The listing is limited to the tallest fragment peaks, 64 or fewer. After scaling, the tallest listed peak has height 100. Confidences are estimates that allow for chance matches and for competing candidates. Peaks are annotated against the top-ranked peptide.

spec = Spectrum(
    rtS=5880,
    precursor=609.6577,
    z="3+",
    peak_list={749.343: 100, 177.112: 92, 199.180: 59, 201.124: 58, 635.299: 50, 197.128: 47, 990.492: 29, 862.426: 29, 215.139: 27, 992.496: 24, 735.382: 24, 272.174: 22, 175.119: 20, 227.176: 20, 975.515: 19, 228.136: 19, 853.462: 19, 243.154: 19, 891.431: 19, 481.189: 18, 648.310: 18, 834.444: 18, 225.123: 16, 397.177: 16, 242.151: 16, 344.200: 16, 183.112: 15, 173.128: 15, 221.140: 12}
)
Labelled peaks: 225.123 y5 2+; 635.299 y7 +GE; 749.343 y8 +N; 862.426 y9 +I; 975.515 y10 +L; 201.124 b2 +LS; 183.112 b2-H2O; 735.382 b7-H2O; 834.444 b8-H2O; 173.128 a2; 197.128 int. IT-H2O; 199.180 int. LI-CO; 215.139 int. IT; 227.176 int. LI; 228.136 int. NI
Rank 1: LSHSNITVLINGESGTGK - 90%
Mods: none
Error: -1.2 ppm
Backbone bonds with an ion: 6 of 17
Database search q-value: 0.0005
Source protein: DNA-binding transcriptional regulator NtrC (ntrC, Q9HU59)
Location: 158-175
Species: Pseudomonas aeruginosa
Neutral mass: 1825.951 Da
Stretches of unproven order: L1-S2, H3-V8, G12-E13, S14-K18

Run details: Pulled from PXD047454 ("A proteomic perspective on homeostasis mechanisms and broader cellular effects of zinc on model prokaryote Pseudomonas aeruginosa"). Species of origin: Pseudomonas aeruginosa PAO1. Recorded for this sample: material: cells; medium: M9 minimal medium; time: 16 h (mid-log phase). The protease here was trypsin. The data come from Q Exactive.